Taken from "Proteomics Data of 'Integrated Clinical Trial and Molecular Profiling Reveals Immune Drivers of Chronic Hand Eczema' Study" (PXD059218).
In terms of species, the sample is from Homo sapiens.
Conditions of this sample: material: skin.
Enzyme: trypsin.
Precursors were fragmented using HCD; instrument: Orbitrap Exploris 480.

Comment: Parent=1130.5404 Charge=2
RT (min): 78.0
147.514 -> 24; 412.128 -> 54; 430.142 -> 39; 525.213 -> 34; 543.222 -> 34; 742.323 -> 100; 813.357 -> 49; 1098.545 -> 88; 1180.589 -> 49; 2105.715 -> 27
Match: [Gln->pyro-Glu]-QC[Carbamidomethyl]ASLQAAIADAEQRGEM[Oxidation]ALK
ID confidence: uncertain, 60%
Other contenders: anything else [uncertain, 40%]
Precursor neutral mass: 2259.066 Da
Peak annotations:
m/z 430.142: b4
m/z 543.222: b5
m/z 742.323: b7
m/z 813.357: b8
m/z 412.128: b4-H2O
m/z 525.213: b5-H2O
m/z 1098.545: precursor-CH4SO 2+